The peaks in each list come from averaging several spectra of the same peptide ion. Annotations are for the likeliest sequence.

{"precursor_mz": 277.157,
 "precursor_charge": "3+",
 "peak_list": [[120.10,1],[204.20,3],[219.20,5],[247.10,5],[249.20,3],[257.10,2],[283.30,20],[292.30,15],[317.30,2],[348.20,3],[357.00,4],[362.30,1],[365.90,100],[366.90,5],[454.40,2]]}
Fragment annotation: [(204.20, "y2 +GK"), (317.30, "y3 +I"), (454.40, "y4 +H"), (292.30, "y5++ +E"), (365.90, "y6++ +F"), (247.10, "b2 +VF"), (283.30, "y5-H2O++"), (348.20, "a3"), (120.10, "Imm-F")]
Ranked matches:
1. VFEHIGK [very strong]
Modified residues: none; Chemical formula: C39H60N10O10; Calculated monoisotopic mass: 828.4494 Da; Taxon: Homo sapiens; Order not shown by the fragments: G6-K7

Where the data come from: The sample under study is from Homo sapiens. Ions fragmented via CID. Expect fragment mass errors of up to 0.5 m/z.